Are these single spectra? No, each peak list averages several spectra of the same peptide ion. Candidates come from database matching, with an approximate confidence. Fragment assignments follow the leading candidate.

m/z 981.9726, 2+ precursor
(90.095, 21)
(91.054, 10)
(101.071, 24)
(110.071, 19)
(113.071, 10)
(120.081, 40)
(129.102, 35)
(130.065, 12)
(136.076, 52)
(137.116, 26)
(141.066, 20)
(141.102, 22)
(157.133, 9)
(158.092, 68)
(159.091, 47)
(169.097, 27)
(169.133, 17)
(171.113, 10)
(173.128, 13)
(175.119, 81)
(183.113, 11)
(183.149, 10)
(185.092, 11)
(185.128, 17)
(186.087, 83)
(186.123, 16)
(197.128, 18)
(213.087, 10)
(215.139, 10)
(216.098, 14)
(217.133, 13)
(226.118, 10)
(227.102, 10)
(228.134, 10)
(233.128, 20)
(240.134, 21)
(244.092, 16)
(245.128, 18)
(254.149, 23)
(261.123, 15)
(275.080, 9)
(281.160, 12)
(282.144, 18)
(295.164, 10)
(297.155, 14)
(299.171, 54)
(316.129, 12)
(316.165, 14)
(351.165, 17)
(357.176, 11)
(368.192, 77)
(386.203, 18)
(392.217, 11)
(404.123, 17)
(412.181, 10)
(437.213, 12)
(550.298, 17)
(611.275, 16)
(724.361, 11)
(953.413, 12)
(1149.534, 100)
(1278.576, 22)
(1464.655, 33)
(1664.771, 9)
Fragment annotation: 1149.534: y9 | 186.087: b2 | 175.119: y1 | 368.192: b4-18 | 158.092: a2 | 299.171: b3 | 159.091: imm. W | 120.081: imm. F | 1464.655: y11 | 1278.576: y10 | 282.144: b3-17 | 386.203: b4 | 197.128: PV internal | 169.133: PV-28 internal | 404.123: C(+57.02)NE internal | 550.298: y4 | 185.128: AL internal | 244.092: NE internal | 216.098: NE-28 internal | 281.160: b3-18 | 316.129: WE internal | 437.213: y3 | 953.413: y7 | 357.176: NEI internal | 227.102: EP internal | 157.133: AL-28 internal | 275.080: C(+57.02)N internal | 1664.771: y13
Proposed peptide: NALSIWEPVC(+57.02)NEIFDR, confident
Mods: carbamidomethylation on C10
Bonds covered: 10 of 15

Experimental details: The specimen is from Escherichia coli. Spectra were acquired by HCD fragmentation.